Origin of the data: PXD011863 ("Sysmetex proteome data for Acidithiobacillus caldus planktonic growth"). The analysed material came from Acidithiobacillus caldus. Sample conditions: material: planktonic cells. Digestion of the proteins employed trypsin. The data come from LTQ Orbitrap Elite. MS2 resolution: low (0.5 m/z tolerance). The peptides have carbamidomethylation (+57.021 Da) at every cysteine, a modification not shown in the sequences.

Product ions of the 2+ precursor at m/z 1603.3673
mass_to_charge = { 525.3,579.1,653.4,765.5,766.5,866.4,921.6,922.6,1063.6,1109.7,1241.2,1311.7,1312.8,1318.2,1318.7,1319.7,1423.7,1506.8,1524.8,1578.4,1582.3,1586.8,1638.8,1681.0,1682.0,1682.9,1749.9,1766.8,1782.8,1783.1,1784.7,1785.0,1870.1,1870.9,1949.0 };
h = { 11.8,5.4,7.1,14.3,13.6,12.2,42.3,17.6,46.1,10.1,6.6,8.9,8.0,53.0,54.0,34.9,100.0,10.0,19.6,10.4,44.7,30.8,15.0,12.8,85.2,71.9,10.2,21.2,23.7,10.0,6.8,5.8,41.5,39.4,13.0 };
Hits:
* QPFVVPLTGGLNLSTPSWAYGVGVTLGALYK	very likely, 90%
Mods: none
Chemical formula: C152H233N35O41
Monoisotopic mass: 3204.7223 Da
Precursor mass error: -0.7 ppm
Bonds covered: 8 of 30
Protein: Membrane protein involved in aromatic hydrocarbon degradation (BAE27_03005, A0A1E7YQD2)
Position in protein: 200-230
Taxon: Acidithiobacillus caldus
Observed mass: 3204.720 Da
Order not fixed by the main ion series: Q1-V5, P6-L11, N12-L13, P16-W18, A19-V22, G23-V24, T25-K31
Assignments: y7 = 765.5, y9 = 921.6, b11 = 1109.7, y13 = 1311.7, y13 isotope = 1312.8, y26++ = 1318.2, b14 = 1423.7, b15-H2O = 1506.8, b15 = 1524.8, a17 = 1681.0, y16 = 1682.0, y16 isotope = 1682.9, y17 = 1782.8, y18 = 1870.1, b19-NH3 = 1949.0